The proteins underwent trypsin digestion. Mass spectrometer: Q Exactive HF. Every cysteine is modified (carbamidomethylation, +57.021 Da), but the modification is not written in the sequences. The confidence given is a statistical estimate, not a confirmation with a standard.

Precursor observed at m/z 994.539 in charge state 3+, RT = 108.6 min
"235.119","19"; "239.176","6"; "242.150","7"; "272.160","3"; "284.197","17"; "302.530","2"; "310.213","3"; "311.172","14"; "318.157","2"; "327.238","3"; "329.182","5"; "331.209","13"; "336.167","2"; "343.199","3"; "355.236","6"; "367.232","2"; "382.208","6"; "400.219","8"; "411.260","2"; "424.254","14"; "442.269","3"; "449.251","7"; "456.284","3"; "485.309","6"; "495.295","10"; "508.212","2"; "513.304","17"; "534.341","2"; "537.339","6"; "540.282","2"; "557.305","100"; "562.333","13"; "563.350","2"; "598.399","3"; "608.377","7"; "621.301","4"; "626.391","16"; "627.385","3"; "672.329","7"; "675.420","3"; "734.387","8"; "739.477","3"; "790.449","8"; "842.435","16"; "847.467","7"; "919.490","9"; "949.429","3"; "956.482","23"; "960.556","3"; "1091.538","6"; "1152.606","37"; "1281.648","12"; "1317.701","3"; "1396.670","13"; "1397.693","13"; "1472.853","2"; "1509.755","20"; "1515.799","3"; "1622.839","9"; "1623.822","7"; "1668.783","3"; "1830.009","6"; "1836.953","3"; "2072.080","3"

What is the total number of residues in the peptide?
The peptide is 29 residues long.

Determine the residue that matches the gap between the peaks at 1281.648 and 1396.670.
Gap of 115.022 observed, consistent with residue mass 115.027 for aspartate (D).

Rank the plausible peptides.
* LGIASALLGDPHTLILDEPVNGLDPEGVR - 0.99

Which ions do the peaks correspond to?
mz,ion
235.119,internal PH
242.150,internal GIA
272.160,internal IAS
284.197,b3
311.172,internal PVN
318.157,internal PHT-H2O
327.238,a4
329.182,internal GIAS
331.209,y3
336.167,internal PHT
343.199,internal IASA
355.236,b4
424.254,b5-H2O
442.269,b5
449.251,internal PHTL
485.309,a6
495.295,b6-H2O
513.304,b6
540.282,y5-NH3
557.305,y5
562.333,internal PHTLI
608.377,b7-H2O
626.391,b7
672.329,y6
675.420,internal PHTLIL
739.477,b8
842.435,y8
956.482,y9
1152.606,y11
1281.648,y12
1317.701,b26-NH3²⁺
1396.670,y13
1472.853,b15
1509.755,y14
1622.839,y15
1830.009,b18
1836.953,y17

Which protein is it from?
ABC transporter ATP-binding protein (NMQ05_13590, A0ACD4B3V4, Microbacterium maritypicum), residues 136 to 164 (not unique: other genes encoding it, 1).